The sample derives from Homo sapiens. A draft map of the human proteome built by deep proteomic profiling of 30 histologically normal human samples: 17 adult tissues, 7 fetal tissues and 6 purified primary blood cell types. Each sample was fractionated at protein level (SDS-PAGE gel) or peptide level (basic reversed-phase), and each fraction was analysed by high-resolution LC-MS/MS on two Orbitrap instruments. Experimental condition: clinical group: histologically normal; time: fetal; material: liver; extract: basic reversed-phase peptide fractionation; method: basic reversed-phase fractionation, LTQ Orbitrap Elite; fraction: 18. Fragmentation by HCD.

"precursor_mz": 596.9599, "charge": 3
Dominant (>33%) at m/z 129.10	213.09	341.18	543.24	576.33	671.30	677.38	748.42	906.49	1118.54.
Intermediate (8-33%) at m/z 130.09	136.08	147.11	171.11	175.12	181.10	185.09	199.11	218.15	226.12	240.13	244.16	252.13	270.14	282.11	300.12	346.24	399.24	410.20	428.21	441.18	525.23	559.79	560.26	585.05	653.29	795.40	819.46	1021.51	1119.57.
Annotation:
- y1 +K, 147.11
- y2 +A, 218.15
- y3 +K, 346.24
- y5 +TE, 576.33
- y6 +T, 677.38
- y7 +A, 748.42
- y8 +A, 819.46
- y9 +S, 906.49
- y10 +D, 1021.51
- y11++ +P, 559.79
- b2 +PT, 199.11
- b3 +A, 270.14
- b4 +A, 341.18
- b5 +S, 428.21
- b6 +D, 543.24
- b7 +Q, 671.30
- y1-H2O, 129.10
- y1-NH3, 130.09
- b2-H2O, 181.10
- b3-H2O, 252.13
- b5-H2O, 410.20
- b6-H2O, 525.23
- b7-H2O, 653.29
- a2, 171.11
- PD-CO internal, 185.09
- PD internal, 213.09
- QP internal, 226.12
- PDS-H2O internal, 282.11
- PDS internal, 300.12
Candidate sequences:
#1 PTAASDQPDSAATTEKAK (near certain)
Calculated monoisotopic mass: 1787.8537 Da
Precursor mass error: +2.3 ppm
Source protein: Partner of Y14 and mago (PYM1, Q9BRP8)
Location: 135-152
Precursor neutral mass: 1787.858 Da
Residues the ladder does not order: P1-T2, T14-E15